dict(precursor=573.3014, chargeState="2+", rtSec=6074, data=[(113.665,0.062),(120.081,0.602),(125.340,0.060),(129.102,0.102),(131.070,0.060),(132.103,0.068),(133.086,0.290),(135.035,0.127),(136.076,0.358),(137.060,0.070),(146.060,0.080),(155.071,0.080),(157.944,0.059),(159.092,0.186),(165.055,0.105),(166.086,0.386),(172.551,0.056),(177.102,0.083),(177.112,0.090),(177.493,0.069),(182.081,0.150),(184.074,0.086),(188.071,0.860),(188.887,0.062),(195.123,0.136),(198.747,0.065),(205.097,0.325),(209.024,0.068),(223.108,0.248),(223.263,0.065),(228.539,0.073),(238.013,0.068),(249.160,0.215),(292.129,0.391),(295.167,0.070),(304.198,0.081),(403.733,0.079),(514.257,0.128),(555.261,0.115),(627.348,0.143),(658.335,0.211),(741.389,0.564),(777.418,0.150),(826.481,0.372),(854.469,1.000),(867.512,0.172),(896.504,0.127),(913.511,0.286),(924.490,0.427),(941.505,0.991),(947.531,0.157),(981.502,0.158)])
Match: RLDELNLSW
P(correct): 99%
Modified residues: none
Intensity explained: 40%
Bond coverage: 5 of 8
Protein: S-phase kinase-associated protein 2 (SKP2, Q13309)
Location: 257-265
Precursor neutral mass: 1144.588 Da
Order not shown by the fragments: R1-E4
Peak labels: 854.469 -> b7+, 941.505 -> b8+, 741.389 -> b6+, 292.129 -> y2+, 826.481 -> a7+, 205.097 -> y1+, 913.511 -> a8+, 159.092 -> imm. W, 627.348 -> b5+, 514.257 -> b4+

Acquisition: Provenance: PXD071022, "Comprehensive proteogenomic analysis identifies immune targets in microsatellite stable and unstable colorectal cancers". This sample is of Homo sapiens origin. A protease was not used on the sample before the peptides were measured. Spectrometer: Orbitrap Ascend.